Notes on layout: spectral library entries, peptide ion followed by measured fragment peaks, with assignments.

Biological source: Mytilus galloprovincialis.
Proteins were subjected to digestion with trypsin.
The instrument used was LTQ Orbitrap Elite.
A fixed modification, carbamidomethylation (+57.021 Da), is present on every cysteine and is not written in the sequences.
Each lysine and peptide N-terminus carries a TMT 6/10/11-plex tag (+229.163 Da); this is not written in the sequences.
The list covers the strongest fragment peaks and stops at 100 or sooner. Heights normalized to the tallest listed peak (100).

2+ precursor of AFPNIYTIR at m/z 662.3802
```text
110.070 6%
116.070 4%
120.080 13% = immonium F
132.141 2%
136.075 32% = immonium Y
156.112 2%
158.092 9% = y1-NH3
167.080 2%
173.148 3%
175.118 47% = y1
175.155 3%
184.107 7%
186.152 8%
187.143 14%
188.159 10%
200.138 4%
212.102 55%
215.138 4%
217.133 4%
228.133 6%
229.166 2%
230.168 100% = whole tag
245.128 5%
248.179 4%
249.158 3%
253.240 45%
253.252 83%
257.253 69%
257.266 68%
259.260 81%
259.273 69%
261.267 96%
265.116 4%
271.174 10% = y2-NH3
273.166 3%
273.211 33% = a1
277.152 2%
280.163 6%
288.201 8% = y2
297.190 8%
301.205 50% = b1
315.258 2%
325.185 31% = PNI internal
349.242 6%
351.309 8%
359.169 12% = FPN internal
360.189 3% = IYT-H2O internal
372.221 6% = y3-NH3
376.274 2%
377.236 11%
378.200 2% = IYT internal
389.247 7% = y3
420.278 21% = a2
425.164 2%
444.256 6%
448.273 53% = b2
460.252 4%
472.251 5% = FPNI internal
480.280 2%
488.246 5% = PNIY internal
490.313 4%
508.274 5%
535.284 3% = y4-NH3
552.308 7% = y4
562.295 3%
571.280 5%
589.293 5% = PNIYT internal
589.381 3%
607.319 2%
631.370 8% = a4
659.367 70% = b4
665.390 6% = y5
704.404 4%
736.384 15%
744.457 19% = a5
762.404 5% = y6-NH3
772.452 24% = b5
779.431 5% = y6
817.487 3%
859.465 4% = y7-NH3
876.488 28% = y7
935.503 3% = b6
945.883 3%
987.007 3%
1009.974 2%
1023.560 9% = y8
1024.541 5%
1032.300 2%
1036.557 3% = b7
1094.580 11%
1122.603 5%
1148.603 6%
1149.591 5%
1165.628 20%
1166.629 82%
1168.633 4%
1169.637 20%
1173.790 2%
1235.215 3%
1307.480 3%
```
Confidence in the match: 99%